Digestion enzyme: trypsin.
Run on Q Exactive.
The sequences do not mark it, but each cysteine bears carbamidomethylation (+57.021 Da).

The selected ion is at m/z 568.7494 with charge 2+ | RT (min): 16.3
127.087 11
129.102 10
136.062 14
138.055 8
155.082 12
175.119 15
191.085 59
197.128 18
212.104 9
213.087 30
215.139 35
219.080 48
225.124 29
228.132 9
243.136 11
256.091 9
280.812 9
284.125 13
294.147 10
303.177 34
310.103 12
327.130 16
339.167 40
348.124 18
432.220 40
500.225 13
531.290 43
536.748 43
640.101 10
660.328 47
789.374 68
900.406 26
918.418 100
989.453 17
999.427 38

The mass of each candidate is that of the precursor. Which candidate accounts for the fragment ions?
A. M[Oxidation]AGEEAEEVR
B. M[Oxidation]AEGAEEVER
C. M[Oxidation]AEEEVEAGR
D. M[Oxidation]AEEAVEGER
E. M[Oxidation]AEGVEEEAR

C - M[Oxidation]AEEEVEAGR.

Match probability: 0.99
Annotation: b(2)-CH4SO (155.082) | y(1) (175.119) | a(2) (191.085) | b(2) (219.080) | b(3)-CH4SO (284.125) | y(3) (303.177) | b(3) (348.124) | y(4) (432.220) | y(5) (531.290) | precursor-CH4SO^2 (536.748) | y(6) (660.328) | y(7) (789.374) | y(8)-H2O (900.406) | y(8) (918.418) | y(9) (989.453)